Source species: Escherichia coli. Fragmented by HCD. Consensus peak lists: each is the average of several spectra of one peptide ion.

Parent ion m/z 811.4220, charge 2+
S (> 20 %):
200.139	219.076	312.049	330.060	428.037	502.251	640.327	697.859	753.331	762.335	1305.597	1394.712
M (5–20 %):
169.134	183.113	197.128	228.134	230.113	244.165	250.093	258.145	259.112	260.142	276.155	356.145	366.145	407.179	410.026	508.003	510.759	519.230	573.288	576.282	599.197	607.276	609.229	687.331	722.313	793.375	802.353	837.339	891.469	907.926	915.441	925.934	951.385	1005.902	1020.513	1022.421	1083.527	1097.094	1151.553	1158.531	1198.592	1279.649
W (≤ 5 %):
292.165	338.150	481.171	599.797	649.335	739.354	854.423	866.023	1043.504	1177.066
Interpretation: NIPVGSTVHNVEMKP
Certainty: 90%
Theoretical neutral mass: 1620.8294 Da
Cleavages seen: 5 of 14
Source protein: Large ribosomal subunit protein uL2 (rplB, P60422)
Residues the ladder does not order: N1-I2, G5-V8, H9-M13, K14-P15
Labelled peaks: {"200.14": "a2", "228.13": "b2", "244.17": "y2", "599.80": "y11²⁺", "640.33": "y12-H2O²⁺", "649.34": "y12²⁺", "697.86": "y13²⁺", "854.42": "y7", "1198.59": "y11", "1279.65": "y12-H2O", "1394.71": "y13"}